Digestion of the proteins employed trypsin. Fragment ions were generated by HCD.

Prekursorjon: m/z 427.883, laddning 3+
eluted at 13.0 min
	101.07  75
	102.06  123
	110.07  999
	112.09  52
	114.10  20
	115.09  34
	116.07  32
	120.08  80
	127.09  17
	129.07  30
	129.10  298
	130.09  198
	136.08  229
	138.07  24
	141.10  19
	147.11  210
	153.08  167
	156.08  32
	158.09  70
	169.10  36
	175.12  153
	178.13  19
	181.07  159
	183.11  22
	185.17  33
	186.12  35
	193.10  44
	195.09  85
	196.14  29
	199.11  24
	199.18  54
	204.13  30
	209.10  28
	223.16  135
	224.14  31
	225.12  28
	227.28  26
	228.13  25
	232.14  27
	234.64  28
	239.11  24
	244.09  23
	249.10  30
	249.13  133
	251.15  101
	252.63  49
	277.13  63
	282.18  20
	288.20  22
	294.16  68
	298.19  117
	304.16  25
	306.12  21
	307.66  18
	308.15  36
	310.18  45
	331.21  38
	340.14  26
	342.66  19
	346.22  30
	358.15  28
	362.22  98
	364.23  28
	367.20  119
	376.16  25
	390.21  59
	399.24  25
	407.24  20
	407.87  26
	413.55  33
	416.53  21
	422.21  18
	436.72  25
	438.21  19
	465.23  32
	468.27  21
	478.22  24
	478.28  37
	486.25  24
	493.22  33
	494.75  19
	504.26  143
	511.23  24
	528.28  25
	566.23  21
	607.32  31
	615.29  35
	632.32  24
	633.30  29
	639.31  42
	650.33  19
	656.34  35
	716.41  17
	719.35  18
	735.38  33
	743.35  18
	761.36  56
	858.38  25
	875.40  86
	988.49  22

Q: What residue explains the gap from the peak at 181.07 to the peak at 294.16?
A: Delta = 113.09; match: leucine or isoleucine (L/I) (residue mass 113.08).

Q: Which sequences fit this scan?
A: (+43.01)-HILNEQHGYK
Posterior probability: 0.90

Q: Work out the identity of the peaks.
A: 101.07 imm Q, 102.06 imm E, 110.07 imm H, 129.10 y(1)-H2O, 130.09 y(1)-NH3, 136.08 imm Y, 147.11 y(1), 153.08 a(1), 181.07 b(1), 195.09 internal HG, 228.13 internal LN, 244.09 internal NE, 252.63 y(4) 2+, 294.16 b(2), 308.15 y(5)-NH3 2+, 310.18 y(2), 358.15 internal HGY, 367.20 y(3), 407.24 b(3), 422.21 precursor-NH3 3+, 438.21 y(7) 2+, 478.22 b(8)-NH3 2+, 486.25 y(4)-H2O, 494.75 y(8) 2+, 504.26 y(4), 615.29 y(5)-NH3, 632.32 y(5), 633.30 b(5)-NH3, 650.33 b(5), 743.35 y(6)-H2O, 761.36 y(6), 858.38 y(7)-NH3, 875.40 y(7), 988.49 y(8)

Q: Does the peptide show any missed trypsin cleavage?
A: Missed sites: 0.